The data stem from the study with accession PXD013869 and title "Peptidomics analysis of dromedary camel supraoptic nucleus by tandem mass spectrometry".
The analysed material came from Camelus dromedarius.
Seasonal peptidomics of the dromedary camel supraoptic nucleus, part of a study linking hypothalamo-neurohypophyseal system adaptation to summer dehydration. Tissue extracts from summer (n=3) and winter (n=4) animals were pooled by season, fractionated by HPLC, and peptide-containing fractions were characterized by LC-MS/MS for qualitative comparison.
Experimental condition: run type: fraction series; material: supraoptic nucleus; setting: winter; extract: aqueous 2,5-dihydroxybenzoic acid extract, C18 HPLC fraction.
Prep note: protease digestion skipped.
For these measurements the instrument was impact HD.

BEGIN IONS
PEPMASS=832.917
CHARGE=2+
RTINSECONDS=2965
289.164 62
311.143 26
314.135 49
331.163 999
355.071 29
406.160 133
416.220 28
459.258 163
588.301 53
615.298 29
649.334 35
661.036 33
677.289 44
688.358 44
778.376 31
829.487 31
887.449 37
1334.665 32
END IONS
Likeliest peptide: FEEPKFEAVEKPQS (strong, 90%)
Modified residues: none
Elemental formula: C76H113N17O25
Calculated monoisotopic mass: 1663.8094 Da
Explained intensity: 81%
Bond coverage: 5 of 13
Source protein: ATP synthase peripheral stalk subunit F6, mitochondrial (Cadr_000001018, A0A5N4EK76)
Protein's organism: Camelus dromedarius
Observed mass: 1663.819 Da
Annotation: 314.135 (y3-NH3); 331.163 (y3); 406.160 (b3); 459.258 (y4); 588.301 (y5); 778.376 (b6); 887.449 (y8); 1334.665 (b11)